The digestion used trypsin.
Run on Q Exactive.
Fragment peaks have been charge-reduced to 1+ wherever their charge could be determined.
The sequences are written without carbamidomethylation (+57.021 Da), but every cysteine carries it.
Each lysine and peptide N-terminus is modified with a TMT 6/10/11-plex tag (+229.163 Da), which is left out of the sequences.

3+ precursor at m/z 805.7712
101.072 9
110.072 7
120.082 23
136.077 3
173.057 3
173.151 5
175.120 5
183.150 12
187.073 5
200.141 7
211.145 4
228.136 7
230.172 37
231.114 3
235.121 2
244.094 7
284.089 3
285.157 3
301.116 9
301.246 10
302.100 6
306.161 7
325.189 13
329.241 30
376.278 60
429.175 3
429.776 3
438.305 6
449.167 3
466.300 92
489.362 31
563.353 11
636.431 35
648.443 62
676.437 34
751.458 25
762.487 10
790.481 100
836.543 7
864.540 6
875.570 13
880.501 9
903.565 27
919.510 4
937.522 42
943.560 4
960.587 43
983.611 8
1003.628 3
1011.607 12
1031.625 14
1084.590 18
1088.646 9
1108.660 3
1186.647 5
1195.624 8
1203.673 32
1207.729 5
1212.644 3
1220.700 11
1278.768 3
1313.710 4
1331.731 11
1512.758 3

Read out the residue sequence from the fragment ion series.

A neutral mass of 2414.292 Da follows from the precursor at m/z 805.7712 with charge 3+.

y series, C-terminal residue first, counted from water plus a proton (19.018):
y1 376.278: +357.260 = K(+229.16)
y2 489.362: +113.084 = L/I
y3 636.431: +147.069 = F
y4 751.458: +115.027 = D
y5 880.501: +129.043 = E
y6 937.522: +57.021 = G
y7 1084.590: +147.068 = F
y8 1212.644: +128.054 = Q
y ion 1512.758: +300.114 = maybe H + Y, or N + W; order not shown
End of the y ladder to MH+: 902.54 = unidentified residues

b fragments, read from the N-terminus, starting with one proton (1.007):
b1 329.241: +328.234 = V with the terminal +229.16
b2 466.300: +137.059 = H
b3 563.353: +97.053 = P
b4 676.437: +113.084 = L/I
b5 790.481: +114.044 = N
b6 903.565: +113.084 = L/I
b7 960.587: +57.022 = G
b8 1031.625: +71.038 = A
b9 1088.646: +57.021 = G
b10 1203.673: +115.027 = D
b11 1331.731: +128.058 = Q

Peptide match VHPINIGAGDQFGEDFLK; calc. mass 2414.300 Da. Telling L from I takes more than these masses.

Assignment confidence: very high
Ions assigned:
m/z 101.072: imm. Q
m/z 110.072: imm. H
m/z 120.082: imm. F
m/z 173.057: int. GD
m/z 183.150: int. PI-CO
m/z 187.073: int. GE
m/z 200.141: int. IN-CO
m/z 211.145: int. PI
m/z 228.136: int. IN
m/z 230.172: cleaved tag
m/z 235.121: int. HP
m/z 244.094: int. DQ
m/z 284.089: int. GED-H2O
m/z 285.157: int. NIG
m/z 301.116: int. GDQ
m/z 301.246: a1
m/z 302.100: int. GED
m/z 325.189: int. PIN
m/z 329.241: b1
m/z 376.278: y1
m/z 438.305: a2
m/z 449.167: int. FGED
m/z 466.300: b2
m/z 489.362: y2
m/z 563.353: b3
m/z 636.431: y3
m/z 648.443: a4
m/z 676.437: b4
m/z 751.458: y4
m/z 762.487: a5
m/z 790.481: b5
m/z 875.570: a6
m/z 880.501: y5
m/z 903.565: b6
m/z 919.510: y6-H2O
m/z 937.522: y6
m/z 943.560: b7-NH3
m/z 960.587: b7
m/z 1003.628: a8
m/z 1031.625: b8
m/z 1084.590: y7
m/z 1088.646: b9
m/z 1186.647: b10-NH3
m/z 1195.624: y8-NH3
m/z 1203.673: b10
m/z 1212.644: y8
m/z 1313.710: b11-H2O
m/z 1331.731: b11
m/z 1512.758: y12